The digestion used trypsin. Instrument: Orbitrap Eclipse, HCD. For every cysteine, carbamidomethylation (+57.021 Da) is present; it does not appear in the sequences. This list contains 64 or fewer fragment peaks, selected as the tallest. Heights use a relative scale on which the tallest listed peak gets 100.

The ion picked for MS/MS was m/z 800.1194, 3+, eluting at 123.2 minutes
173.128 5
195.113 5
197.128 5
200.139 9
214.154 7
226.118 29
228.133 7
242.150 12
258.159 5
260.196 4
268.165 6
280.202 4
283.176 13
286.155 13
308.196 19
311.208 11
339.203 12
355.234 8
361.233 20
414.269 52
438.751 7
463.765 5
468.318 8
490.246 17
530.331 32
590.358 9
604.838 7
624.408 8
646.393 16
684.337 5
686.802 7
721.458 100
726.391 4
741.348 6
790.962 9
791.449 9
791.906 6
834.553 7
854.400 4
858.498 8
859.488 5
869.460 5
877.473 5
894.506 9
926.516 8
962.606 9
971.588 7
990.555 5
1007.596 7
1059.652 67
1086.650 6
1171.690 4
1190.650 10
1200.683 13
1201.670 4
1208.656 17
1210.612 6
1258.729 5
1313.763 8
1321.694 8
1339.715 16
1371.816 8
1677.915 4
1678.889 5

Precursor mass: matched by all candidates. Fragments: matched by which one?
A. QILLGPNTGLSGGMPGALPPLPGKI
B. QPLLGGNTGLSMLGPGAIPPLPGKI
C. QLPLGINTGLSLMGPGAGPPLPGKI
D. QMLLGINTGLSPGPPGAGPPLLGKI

Option: A; peptide: QILLGPNTGLSGGMPGALPPLPGKI. Per candidate, the matched b and y ions number 17 for A, 13 for B, 10 for C and 1 for D.

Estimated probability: 99%
Peak annotations:
721.458: y7
1059.652: y11
414.269: y4
530.331: y11^2
226.118: PGA internal
361.233: y7^2
308.196: LPP internal
1208.656: b13
1339.715: b14
283.176: PGK internal
339.203: PGAL internal
242.150: b2
1190.650: b13-18
894.506: b9
962.606: y10
624.408: y6
468.318: b4
355.234: b3
1321.694: b14-18
214.154: a2
834.553: y8
1007.596: b10
268.165: LGP internal
990.555: b10-17
195.113: PP internal
877.473: b9-17
260.196: y2
1677.915: b18